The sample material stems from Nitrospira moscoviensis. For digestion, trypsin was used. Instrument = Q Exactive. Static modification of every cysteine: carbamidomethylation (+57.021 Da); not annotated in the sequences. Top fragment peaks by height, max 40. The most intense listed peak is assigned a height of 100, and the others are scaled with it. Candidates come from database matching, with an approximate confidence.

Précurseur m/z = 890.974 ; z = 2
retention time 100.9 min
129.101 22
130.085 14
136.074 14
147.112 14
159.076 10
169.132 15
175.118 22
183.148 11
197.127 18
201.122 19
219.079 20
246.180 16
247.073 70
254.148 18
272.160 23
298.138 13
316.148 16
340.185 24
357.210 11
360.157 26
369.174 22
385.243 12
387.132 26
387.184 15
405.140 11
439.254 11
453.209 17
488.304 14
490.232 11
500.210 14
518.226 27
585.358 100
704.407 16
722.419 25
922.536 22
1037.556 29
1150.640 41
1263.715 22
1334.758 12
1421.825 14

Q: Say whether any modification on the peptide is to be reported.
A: None.

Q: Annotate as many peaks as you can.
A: 129.101 -> y1-H2O, 130.085 -> y1-NH3, 147.112 -> y1, 159.076 -> SA internal, 201.122 -> IS internal, 219.079 -> a2, 246.180 -> y2, 247.073 -> b2, 254.148 -> ISA-H2O internal, 272.160 -> ISA internal, 298.138 -> DIS-H2O internal, 316.148 -> DIS internal, 340.185 -> PLE internal, 357.210 -> y3-H2O, 360.157 -> b3, 385.243 -> ISAL internal, 387.184 -> DISA internal, 439.254 -> PLEV internal, 453.209 -> DSLH internal, 488.304 -> y4, 490.232 -> a5, 500.210 -> b5-H2O, 518.226 -> b5, 585.358 -> y5, 704.407 -> y6-H2O, 722.419 -> y6, 922.536 -> y8, 1037.556 -> y9, 1150.640 -> y10, 1263.715 -> y11, 1334.758 -> y12

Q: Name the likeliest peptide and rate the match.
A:
1. MDISALIDSLHPLEVK - 0.99

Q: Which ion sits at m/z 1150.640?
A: m/z 1150.640 corresponds to y10, i.e. the last 10 residues (IDSLHPLEVK), charge 1+.

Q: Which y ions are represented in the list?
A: y1, y2, y4, y5, y6, y8, y9, y10, y11 and y12.